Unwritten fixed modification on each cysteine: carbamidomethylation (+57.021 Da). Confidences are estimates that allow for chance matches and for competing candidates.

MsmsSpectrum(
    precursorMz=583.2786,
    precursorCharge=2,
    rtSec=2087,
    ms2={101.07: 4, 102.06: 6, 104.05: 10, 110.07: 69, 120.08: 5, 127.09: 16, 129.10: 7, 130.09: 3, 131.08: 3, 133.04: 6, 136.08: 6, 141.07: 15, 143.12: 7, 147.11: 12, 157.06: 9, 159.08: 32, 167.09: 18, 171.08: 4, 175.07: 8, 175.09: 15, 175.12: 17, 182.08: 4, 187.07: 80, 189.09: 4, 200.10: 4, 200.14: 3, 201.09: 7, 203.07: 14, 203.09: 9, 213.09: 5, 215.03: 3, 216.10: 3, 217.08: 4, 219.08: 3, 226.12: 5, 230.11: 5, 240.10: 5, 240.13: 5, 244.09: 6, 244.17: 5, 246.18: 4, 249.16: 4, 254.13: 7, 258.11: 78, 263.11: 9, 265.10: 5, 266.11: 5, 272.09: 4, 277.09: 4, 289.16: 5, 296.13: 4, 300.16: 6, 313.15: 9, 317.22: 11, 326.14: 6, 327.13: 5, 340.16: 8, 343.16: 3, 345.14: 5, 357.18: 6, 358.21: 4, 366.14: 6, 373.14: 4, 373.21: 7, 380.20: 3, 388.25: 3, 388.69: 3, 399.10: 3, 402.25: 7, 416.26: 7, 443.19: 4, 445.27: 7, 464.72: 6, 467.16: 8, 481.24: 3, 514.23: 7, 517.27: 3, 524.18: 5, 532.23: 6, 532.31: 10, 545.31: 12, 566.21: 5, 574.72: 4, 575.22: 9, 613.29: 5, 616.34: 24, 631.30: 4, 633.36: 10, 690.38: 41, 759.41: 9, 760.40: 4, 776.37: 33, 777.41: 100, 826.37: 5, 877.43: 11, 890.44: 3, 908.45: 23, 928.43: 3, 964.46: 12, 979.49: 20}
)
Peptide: GEAMSGTSGAAVK
Match confidence: 0.99
Mods: none; Chemical formula: C46H80N14O19S; Calculated mass: 1164.5445 Da; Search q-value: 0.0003; Observed mass: 1164.543 Da
Ions assigned: 777.41 (y9), 187.07 (b2), 258.11 (b3), 690.38 (y8), 159.08 (a2), 908.45 (y10), 979.49 (y11), 175.09 (internal-AM-CO), 147.11 (y1), 317.22 (y3), 532.31 (y6), 633.36 (y7), 104.05 (M immonium), 759.41 (y9-H2O), 203.09 (internal-AM), 201.09 (internal-EA), 445.27 (y5), 129.10 (y1-H2O), 102.06 (E immonium), 230.11 (a3), 240.10 (b3-H2O), 246.18 (y2), 189.09 (internal-TS), 171.08 (internal-TS-H2O), 200.10 (internal-GAA), 481.24 (y11-H2O++), 219.08 (internal-MS), 388.25 (y4), 130.09 (y1-NH3), 216.10 (internal-SGA), 890.44 (y10-H2O), 380.20 (y9-H2O++)

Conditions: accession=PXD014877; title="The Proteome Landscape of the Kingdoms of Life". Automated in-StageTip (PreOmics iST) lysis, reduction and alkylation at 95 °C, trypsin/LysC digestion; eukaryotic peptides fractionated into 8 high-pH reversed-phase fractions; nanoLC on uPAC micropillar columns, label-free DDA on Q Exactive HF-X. The sample: organism: Gallus gallus; fraction: high-pH fraction 7. Peptides were produced with trypsin as the protease. Fragmentation was carried out by HCD.